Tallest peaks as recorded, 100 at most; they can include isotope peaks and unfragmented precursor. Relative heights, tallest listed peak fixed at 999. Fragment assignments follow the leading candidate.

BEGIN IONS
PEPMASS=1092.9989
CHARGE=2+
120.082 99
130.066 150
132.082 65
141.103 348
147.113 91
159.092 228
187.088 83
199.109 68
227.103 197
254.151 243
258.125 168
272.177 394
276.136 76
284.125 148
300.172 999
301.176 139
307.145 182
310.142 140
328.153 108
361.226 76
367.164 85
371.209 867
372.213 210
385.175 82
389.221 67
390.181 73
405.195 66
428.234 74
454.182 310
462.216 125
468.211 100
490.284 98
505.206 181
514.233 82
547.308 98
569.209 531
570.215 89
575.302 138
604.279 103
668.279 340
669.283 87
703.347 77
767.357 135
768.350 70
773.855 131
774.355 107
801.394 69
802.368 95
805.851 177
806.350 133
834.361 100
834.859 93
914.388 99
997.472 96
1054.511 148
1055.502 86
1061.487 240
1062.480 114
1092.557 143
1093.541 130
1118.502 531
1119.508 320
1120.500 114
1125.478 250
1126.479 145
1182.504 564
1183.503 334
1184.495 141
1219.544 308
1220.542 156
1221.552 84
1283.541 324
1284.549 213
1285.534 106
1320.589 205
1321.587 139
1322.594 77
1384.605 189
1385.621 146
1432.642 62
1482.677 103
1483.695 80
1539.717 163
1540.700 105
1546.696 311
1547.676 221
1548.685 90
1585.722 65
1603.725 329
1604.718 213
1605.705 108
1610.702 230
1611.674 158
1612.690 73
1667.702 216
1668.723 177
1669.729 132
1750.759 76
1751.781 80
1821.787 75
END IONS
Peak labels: 147.113: y(1), 307.145: y(2), 454.182: y(3), 569.209: y(4), 668.279: y(5), 767.357: y(6), 914.388: y(7), 1125.478: y(9), 1182.504: y(10), 1283.541: y(11), 1384.605: y(12), 1610.702: y(14), 805.851: y(14)^2, 1667.702: y(15), 834.361: y(15)^2, 300.172: b(2), 371.209: b(3), 575.302: b(5), 801.394: b(7), 390.181: y(3)-CH4SO, 604.279: y(5)-CH4SO, 703.347: y(6)-CH4SO, 1061.487: y(9)-CH4SO, 1118.502: y(10)-CH4SO, 1219.544: y(11)-CH4SO, 1546.696: y(14)-CH4SO, 773.855: y(14)-CH4SO^2, 1603.725: y(15)-CH4SO, 802.368: y(15)-CH4SO^2, 272.177: a(2), 547.308: a(5), 199.109: internal PE-CO, 227.103: internal PE, 258.125: internal WA, 276.136: internal AFG, 284.125: internal GPE, 310.142: internal PET-H2O, 328.153: internal PET, 385.175: internal GPET, 405.195: internal WAF, 462.216: internal WAFG, 120.082: F immonium, 159.092: W immonium, 301.176: b(2)+i, 372.213: b(3)+i, 570.215: y(4)+i, 669.283: y(5)+i, 774.355: y(14)-CH4SO^2+i, 806.350: y(14)^2+i, 834.859: y(15)^2+i, 1119.508: y(10)-CH4SO+i, 1126.479: y(9)+i, 1183.503: y(10)+i, 1220.542: y(11)-CH4SO+i, 1221.552: y(11)-CH4SO+2i, 1284.549: y(11)+i, 1604.718: y(15)-CH4SO+i
Plausible peptides:
1. IWAFGPETTGPNM(ox)VVDM(ox)C(cam)K: firm, 99%
Molecular formula: C95H145N23O30S3
Theoretical neutral mass: 2183.9690 Da
Matched intensity: 71%
Precursor neutral mass: 2183.983 Da

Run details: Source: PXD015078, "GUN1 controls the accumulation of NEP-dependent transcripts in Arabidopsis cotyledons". Taxonomy: Arabidopsis thaliana. The proteins were cleaved with trypsin. Tandem mass spectra were obtained on Q Exactive.